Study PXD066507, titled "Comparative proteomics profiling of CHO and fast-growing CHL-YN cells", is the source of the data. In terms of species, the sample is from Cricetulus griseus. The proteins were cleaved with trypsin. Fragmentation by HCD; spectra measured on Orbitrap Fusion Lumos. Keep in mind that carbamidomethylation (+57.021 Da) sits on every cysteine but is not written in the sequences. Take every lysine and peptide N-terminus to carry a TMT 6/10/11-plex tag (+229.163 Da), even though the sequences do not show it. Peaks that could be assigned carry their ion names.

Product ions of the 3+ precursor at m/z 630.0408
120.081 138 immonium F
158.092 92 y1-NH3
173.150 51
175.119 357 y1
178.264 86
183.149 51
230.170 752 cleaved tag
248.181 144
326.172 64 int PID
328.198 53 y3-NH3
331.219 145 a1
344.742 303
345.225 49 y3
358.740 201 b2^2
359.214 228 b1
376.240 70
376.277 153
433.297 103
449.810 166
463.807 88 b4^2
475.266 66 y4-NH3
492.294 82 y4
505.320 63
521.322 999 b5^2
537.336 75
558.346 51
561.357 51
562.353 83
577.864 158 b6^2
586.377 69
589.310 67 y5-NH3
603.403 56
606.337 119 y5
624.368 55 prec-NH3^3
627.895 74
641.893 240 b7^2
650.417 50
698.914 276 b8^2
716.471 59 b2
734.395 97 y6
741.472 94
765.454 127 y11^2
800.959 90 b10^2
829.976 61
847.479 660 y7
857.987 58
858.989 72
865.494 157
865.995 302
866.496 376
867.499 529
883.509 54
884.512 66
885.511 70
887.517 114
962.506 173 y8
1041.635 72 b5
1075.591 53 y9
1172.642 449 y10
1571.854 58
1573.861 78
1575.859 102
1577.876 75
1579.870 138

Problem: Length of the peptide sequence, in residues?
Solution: 12 amino acid residues.

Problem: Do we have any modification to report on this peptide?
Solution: Negative.

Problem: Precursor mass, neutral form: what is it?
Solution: 1887.101 Da, the result of (m/z minus 1.00728) times 3.

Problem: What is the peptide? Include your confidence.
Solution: EKPIDLQNFGLR (0.99)

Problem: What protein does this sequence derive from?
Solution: SWI/SNF complex subunit SMARCC1 (I79_011288, G3HKQ9), residues 384 to 395 (not unique: other genes encoding it, 2).